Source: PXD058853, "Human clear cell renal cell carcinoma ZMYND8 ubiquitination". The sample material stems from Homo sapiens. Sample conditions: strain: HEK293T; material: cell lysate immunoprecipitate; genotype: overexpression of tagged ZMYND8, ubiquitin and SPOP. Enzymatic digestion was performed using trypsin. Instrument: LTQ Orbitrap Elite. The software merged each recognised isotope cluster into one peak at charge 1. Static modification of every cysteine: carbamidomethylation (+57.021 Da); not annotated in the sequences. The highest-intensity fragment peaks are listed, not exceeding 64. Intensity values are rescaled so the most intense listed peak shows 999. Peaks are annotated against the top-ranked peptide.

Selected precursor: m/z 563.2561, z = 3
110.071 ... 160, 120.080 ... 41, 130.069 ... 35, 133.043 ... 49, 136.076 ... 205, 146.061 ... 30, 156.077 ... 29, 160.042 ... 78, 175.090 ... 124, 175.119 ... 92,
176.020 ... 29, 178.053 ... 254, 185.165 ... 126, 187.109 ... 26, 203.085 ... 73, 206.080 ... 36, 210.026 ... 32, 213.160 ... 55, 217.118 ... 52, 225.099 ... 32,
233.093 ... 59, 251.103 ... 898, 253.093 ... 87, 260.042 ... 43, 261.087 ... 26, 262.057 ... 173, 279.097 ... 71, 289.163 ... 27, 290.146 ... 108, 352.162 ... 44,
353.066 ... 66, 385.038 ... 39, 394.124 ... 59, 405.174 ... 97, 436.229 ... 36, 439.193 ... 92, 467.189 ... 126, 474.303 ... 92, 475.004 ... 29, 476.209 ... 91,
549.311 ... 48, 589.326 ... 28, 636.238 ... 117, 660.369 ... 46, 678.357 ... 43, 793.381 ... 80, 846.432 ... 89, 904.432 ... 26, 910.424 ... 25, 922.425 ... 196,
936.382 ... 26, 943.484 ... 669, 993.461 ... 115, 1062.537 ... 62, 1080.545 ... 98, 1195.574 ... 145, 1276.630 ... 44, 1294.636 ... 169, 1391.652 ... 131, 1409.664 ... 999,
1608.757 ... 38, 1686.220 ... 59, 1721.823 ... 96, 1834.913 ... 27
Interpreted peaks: 110.071 = imm. H; 136.076 = imm. Y; 175.119 = y1+; 185.165 = int. VL-CO; 187.109 = int. SV; 213.160 = int. VL; 225.099 = int. DH-CO; 251.103 = a2+; 253.093 = int. DH; 261.087 = b2-H2O+; 279.097 = b2+; 352.162 = int. VDH; 394.124 = b3+; 467.189 = int. DVDH; 474.303 = y4+; 589.326 = y5+; 660.369 = y6+; 846.432 = y8+; 943.484 = y9+; 1062.537 = y10-H2O+; 1080.545 = y10+; 1195.574 = y11+; 1276.630 = y12-H2O+; 1294.636 = y12+; 1391.652 = y13-H2O+; 1409.664 = y13+
Possible sequences:
1. DYDVDHPGEADSVLR, firm, 99%
Modifications: none | Calculated monoisotopic mass: 1686.7485 Da | Bonds covered: 10 of 14 | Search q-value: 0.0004 | Protein: SURP and G-patch domain-containing protein 2 (SUGP2, Q8IX01) | Position in protein: 190-204